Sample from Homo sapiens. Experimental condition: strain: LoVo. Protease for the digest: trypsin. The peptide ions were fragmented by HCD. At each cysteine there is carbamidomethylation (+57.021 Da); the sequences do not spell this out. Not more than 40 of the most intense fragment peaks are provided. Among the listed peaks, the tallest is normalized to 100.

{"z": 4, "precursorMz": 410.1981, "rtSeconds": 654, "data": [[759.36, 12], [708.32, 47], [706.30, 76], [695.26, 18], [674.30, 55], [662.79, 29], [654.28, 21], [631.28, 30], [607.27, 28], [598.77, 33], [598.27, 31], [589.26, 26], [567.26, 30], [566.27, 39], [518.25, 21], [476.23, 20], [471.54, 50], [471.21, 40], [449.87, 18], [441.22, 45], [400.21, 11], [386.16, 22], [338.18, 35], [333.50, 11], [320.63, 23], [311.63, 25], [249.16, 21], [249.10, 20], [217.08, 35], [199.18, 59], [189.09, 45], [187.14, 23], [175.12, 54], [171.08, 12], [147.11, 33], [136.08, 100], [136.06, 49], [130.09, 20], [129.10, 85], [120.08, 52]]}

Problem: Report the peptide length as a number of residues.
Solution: A total of 13 residues.

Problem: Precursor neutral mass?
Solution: The calculation (m/z − 1.00728) × 4 returns 1636.763 Da.

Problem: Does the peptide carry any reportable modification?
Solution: Yep: oxidation on M12.

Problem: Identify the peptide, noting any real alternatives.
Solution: {"IISEDEKKDEEM(ox)R": "99%"}

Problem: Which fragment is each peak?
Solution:
- 175.12: y1+
- 199.18: a2+
- 471.21: y11+++
- 471.54: y11+++ 13C
- 476.23: y7++
- 589.26: y9-H2O++
- 598.27: y9++
- 598.77: y9++ 13C
- 654.28: y10-NH3++
- 662.79: y10++
- 695.26: y5+
- 706.30: y11++